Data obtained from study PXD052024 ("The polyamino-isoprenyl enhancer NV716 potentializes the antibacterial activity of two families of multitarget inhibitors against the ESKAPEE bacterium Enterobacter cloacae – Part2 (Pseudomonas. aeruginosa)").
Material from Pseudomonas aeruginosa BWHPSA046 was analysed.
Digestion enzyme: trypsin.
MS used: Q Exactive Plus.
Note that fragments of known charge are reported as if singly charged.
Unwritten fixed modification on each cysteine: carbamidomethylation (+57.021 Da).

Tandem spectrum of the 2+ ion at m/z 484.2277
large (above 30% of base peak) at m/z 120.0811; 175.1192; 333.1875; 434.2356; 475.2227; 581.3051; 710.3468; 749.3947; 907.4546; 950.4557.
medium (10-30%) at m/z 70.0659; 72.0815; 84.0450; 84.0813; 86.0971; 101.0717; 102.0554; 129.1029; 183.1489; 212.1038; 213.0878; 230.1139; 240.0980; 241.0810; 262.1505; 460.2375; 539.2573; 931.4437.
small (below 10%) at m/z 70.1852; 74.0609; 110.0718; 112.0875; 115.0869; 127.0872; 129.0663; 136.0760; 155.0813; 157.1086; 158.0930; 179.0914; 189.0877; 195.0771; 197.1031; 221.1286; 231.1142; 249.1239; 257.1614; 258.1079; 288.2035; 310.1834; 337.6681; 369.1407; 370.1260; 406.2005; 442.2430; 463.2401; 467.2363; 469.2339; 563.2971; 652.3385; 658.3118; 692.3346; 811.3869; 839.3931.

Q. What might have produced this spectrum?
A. QEEFTASR
ID confidence: 99%
Not ruled out: -

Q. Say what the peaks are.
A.
- T immonium, 74.06
- E-H2O immonium, 84.05
- a1, 101.07
- E immonium, 102.06
- R-NH3 immonium, 112.09
- F immonium, 120.08
- y1-H2O, 157.11
- y1-NH3, 158.09
- y1, 175.12
- int(FT-CO), 221.13
- a2, 230.11
- int(FT-H2O), 231.11
- b2-H2O, 240.10
- b2-NH3, 241.08
- int(FT), 249.12
- b2, 258.11
- y2, 262.15
- y3, 333.19
- b3-H2O, 369.14
- b3-NH3, 370.13
- y4, 434.24
- p-H2O++, 475.22
- y5-H2O, 563.30
- y5, 581.31
- y6-H2O, 692.33
- y6, 710.35
- y7, 839.39

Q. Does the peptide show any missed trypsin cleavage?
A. There are none.

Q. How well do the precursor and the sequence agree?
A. The calculated m/z is 484.2276, so the error is +0.2 ppm.

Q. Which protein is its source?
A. Nus factor SuhB (suhB, Q9HXI4), residues 124 to 131.

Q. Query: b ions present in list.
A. b2.